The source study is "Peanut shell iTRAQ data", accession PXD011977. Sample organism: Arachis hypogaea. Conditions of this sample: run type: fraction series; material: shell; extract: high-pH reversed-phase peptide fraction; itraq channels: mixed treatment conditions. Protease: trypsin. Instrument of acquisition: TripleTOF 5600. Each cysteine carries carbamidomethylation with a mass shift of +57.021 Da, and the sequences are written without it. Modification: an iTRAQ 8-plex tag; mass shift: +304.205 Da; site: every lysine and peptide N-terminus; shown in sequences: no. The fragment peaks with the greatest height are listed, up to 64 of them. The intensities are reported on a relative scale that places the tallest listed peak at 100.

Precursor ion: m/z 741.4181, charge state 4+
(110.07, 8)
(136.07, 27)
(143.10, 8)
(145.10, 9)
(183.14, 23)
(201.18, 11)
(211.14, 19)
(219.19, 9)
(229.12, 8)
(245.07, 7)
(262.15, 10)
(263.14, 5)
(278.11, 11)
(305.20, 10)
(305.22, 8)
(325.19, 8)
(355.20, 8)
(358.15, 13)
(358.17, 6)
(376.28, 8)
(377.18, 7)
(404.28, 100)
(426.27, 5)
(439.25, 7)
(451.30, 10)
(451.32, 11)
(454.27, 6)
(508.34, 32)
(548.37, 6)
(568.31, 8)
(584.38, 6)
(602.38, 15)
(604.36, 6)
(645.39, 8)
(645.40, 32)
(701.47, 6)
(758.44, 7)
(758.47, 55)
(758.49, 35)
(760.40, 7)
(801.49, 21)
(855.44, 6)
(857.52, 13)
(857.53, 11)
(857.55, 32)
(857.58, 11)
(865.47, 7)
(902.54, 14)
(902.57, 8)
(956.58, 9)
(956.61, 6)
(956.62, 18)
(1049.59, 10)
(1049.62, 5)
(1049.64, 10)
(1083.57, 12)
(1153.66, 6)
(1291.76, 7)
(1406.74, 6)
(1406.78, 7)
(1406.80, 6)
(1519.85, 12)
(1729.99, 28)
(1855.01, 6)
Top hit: VPTVGVVYNPIIDELFTGVHGK [0.99]
Modified residues: only the fixed ones; Formula: C124[13C]14H220N32[15N]2O37; Monoisotopic mass: 2961.6789 Da; Error: -12.0 ppm; Cleavages seen: 14 of 21; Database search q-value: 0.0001; Order not shown by the fragments: P2-T3, V4-G5, Y8-N9, P10-I11, D13-L15, G18-V19
Assigned peaks: ID internal = 229.12, VY internal = 263.14, NPI internal = 325.19, PTVG internal = 355.20, a1 = 376.28, VYN internal = 377.18, b1 = 404.28, PIID internal = 439.25, y1 = 451.32, y2 = 508.34, b3-H2O = 584.38, b3 = 602.38, y3 = 645.40, b5 = 758.47, y5 = 801.49, b6 = 857.53, y6 = 902.54, b7 = 956.61, y7 = 1049.62, y10 = 1406.74, y11 = 1519.85, y13 = 1729.99